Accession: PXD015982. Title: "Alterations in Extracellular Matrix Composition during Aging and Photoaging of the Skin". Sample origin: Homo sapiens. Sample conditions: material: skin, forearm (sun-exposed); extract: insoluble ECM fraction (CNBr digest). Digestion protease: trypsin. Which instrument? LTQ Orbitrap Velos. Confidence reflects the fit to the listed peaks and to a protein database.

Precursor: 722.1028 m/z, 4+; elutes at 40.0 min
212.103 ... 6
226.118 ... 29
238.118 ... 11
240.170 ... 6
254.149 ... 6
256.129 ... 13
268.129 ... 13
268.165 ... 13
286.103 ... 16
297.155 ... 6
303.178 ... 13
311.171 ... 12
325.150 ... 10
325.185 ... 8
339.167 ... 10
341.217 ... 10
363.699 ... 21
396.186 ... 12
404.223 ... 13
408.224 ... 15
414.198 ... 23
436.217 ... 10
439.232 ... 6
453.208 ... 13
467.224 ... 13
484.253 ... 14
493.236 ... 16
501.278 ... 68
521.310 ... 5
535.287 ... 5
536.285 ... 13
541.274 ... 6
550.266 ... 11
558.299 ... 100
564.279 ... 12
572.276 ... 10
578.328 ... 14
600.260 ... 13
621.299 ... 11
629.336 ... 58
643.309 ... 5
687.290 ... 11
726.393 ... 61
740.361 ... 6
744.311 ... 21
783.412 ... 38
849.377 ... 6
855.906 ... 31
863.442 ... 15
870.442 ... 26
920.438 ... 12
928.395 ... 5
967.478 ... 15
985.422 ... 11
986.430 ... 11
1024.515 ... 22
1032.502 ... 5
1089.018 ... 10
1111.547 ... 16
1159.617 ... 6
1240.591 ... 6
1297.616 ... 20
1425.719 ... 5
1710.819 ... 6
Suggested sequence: GLTGPIGP[+15.9949]P[+15.9949]GPAGAP[+15.9949]GDKGESGPSGPAGPTGAR [0.65] / GLTGPIGPP[+15.9949]GP[+15.9949]AGAP[+15.9949]GDKGESGPSGPAGPTGAR [0.05]
Same sequence; the site is what is uncertain.
Precursor neutral mass: 2884.382 Da
Annotation, assuming the first:
212.103 ... 6 [unknown]
226.118 ... 29 [internal-GPA]
238.118 ... 11 [internal-TGP-H2O]
240.170 ... 6 [unknown]
254.149 ... 6 [b3-H2O]
256.129 ... 13 [internal-TGP]
268.129 ... 13 [internal-P[+15.9949]GP]
268.165 ... 13 [internal-GPI]
286.103 ... 16 [internal-P[+15.9949]GD]
297.155 ... 6 [internal-PAGA]
303.178 ... 13 [y3]
311.171 ... 12 [b4-H2O]
325.150 ... 10 [unknown]
325.185 ... 8 [internal-GPIG]
339.167 ... 10 [internal-P[+15.9949]GPA]
341.217 ... 10 [unknown]
363.699 ... 21 [y8++]
396.186 ... 12 [internal-P[+15.9949]GPAG]
404.223 ... 13 [y4]
408.224 ... 15 [b5-H2O]
414.198 ... 23 [internal-P[+15.9949]GDK]
436.217 ... 10 [unknown]
439.232 ... 6 [unknown]
453.208 ... 13 [unknown]
467.224 ... 13 [internal-P[+15.9949]GPAGA]
484.253 ... 14 [y11++]
493.236 ... 16 [unknown]
501.278 ... 68 [y5]
521.310 ... 5 [b6-H2O]
535.287 ... 5 [unknown]
536.285 ... 13 [unknown]
541.274 ... 6 [y6-NH3]
550.266 ... 11 [unknown]
558.299 ... 100 [y6]
564.279 ... 12 [unknown]
572.276 ... 10 [unknown]
578.328 ... 14 [b7-H2O]
600.260 ... 13 [internal-P[+15.9949]GDKGE]
621.299 ... 11 [unknown]
629.336 ... 58 [y7]
643.309 ... 5 [unknown]
687.290 ... 11 [unknown]
726.393 ... 61 [y8]
740.361 ... 6 [unknown]
744.311 ... 21 [unknown]
783.412 ... 38 [y9]
849.377 ... 6 [unknown]
855.906 ... 31 [y19++]
863.442 ... 15 [unknown]
870.442 ... 26 [y10]
920.438 ... 12 [unknown]
928.395 ... 5 [unknown]
967.478 ... 15 [unknown]
985.422 ... 11 [unknown]
986.430 ... 11 [unknown]
1024.515 ... 22 [y12]
1032.502 ... 5 [y24++]
1089.018 ... 10 [y25++]
1111.547 ... 16 [y13]
1159.617 ... 6 [unknown]
1240.591 ... 6 [y14]
1297.616 ... 20 [y15]
1425.719 ... 5 [y16]
1710.819 ... 6 [y19]